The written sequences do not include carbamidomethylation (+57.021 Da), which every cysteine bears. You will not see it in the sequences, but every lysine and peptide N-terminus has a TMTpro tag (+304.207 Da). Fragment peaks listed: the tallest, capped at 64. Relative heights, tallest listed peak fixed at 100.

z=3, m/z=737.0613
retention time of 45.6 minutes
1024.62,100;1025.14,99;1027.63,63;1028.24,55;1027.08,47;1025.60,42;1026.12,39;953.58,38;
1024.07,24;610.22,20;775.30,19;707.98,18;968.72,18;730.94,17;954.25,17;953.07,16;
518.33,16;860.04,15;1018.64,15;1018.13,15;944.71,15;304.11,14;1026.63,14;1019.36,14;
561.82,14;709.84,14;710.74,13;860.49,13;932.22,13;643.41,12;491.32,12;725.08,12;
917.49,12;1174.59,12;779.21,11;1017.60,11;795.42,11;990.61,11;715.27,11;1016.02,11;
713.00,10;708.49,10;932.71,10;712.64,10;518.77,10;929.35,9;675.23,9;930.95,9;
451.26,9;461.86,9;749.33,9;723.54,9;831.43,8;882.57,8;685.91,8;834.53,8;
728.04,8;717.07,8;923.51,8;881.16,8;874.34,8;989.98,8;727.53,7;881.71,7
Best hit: ANKISYQ[+0.9840]SSSTEER
How sure: probable
Next best: -
Theoretical neutral mass: 2208.1519 Da
Mass error: +4.6 ppm
Matched intensity: 17%
Bond coverage: 9 of 13
Observed mass: 2208.162 Da
Residues the ladder does not order: S8-E12
Assignments: 953.58: b12++, 707.98: b7++, 518.33: b4++, 1018.13: b13++, 944.71: b12-H2O++, 304.11: y2, 561.82: b5++, 860.49: y12++, 643.41: b6++, 917.49: y13++, 1174.59: y10, 795.42: y7, 461.86: b3++

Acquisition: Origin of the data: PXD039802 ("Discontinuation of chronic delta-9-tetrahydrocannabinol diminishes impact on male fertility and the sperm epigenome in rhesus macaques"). The sample analysed here came from Macaca mulatta. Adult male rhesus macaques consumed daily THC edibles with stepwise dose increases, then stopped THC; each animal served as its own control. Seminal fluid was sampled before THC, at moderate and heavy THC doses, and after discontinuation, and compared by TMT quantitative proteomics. Sample conditions: run type: fraction series; material: seminal fluid; mixed conditions: pre-THC, moderate THC, heavy THC and post-discontinuation samples plus pooled reference. The digestion used trypsin. The peptides were measured on Orbitrap Fusion. Expect fragment mass errors of up to 0.5 m/z.